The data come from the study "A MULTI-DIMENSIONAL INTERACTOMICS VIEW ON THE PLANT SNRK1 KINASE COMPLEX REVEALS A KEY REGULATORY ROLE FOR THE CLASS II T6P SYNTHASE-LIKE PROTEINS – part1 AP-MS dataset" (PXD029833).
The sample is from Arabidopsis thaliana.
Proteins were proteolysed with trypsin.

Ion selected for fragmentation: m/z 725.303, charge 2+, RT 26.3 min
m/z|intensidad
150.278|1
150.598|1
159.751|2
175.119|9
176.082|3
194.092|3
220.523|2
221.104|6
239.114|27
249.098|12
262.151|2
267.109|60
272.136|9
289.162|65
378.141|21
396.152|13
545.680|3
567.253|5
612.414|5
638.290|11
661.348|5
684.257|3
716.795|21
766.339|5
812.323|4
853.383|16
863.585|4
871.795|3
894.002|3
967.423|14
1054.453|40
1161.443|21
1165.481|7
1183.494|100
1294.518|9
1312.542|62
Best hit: HEESNSQAYDNR
Reliability: 0.99
Not ruled out: none close
Mods: none | Elemental formula: C57H84N20O25 | Calculated mass: 1448.5916 Da | Matched intensity: 92% | Cleavages seen: 10 of 11 | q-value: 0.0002
Assignments: y1 175.119, y2 289.162, y4 567.253, y5 638.290, y7 853.383, y8 967.423, y9 1054.453, y10 1183.494, y11 1312.542, b2 267.109, b3 396.152, b6 684.257, b7 812.323, b10 1161.443, y2-NH3 272.136, y10-H2O 1165.481, y11-H2O 1294.518, b2-H2O 249.098, b3-H2O 378.141, a2 239.114, prec-NH3++ 716.795